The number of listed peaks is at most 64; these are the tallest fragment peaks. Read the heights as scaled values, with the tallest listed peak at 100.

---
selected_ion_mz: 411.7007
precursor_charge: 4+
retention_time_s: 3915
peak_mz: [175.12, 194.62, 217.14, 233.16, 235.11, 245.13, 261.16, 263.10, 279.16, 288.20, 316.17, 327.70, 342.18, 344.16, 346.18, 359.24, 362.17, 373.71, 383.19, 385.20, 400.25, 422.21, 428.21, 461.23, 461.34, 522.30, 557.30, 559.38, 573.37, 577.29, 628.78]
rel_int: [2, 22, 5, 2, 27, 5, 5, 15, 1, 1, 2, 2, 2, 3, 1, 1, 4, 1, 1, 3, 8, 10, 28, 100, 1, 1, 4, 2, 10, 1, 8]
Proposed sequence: DFVEEYVMKDGRR, good, 95%
Modifications: none; Molecular formula: C71H110N20O23S; Monoisotopic mass: 1642.7773 Da; Precursor mass error: -2.2 ppm; Bond coverage: 6 of 12; Neutral mass: 1642.774 Da
Peak labels: 175.12 = y1; 194.62 = y3 2+; 235.11 = a2; 263.10 = b2; 342.18 = y8 3+; 344.16 = b3-H2O; 346.18 = y11 4+; 362.17 = b3; 385.20 = y9 3+; 428.21 = y10 3+; 461.23 = y11 3+; 577.29 = y9 2+; 628.78 = b10 2+

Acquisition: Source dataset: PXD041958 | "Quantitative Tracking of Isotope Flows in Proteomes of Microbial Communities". Chemoautotrophic acid mine drainage biofilms grown in laboratory bioreactors with (15NH4)2SO4 as nitrogen source; whole-cell protein extract digested and analysed by LC-MS/MS on an LTQ Orbitrap Velos with Orbitrap MS2. Sample conditions: organism: acid mine drainage microbial community; material: biofilm; time: time point 0; setting: laboratory bioreactor, 40 °C, aerobic. Protein cleavage by trypsin. For these measurements the instrument was LTQ Orbitrap Velos and fragmentation was done by CID.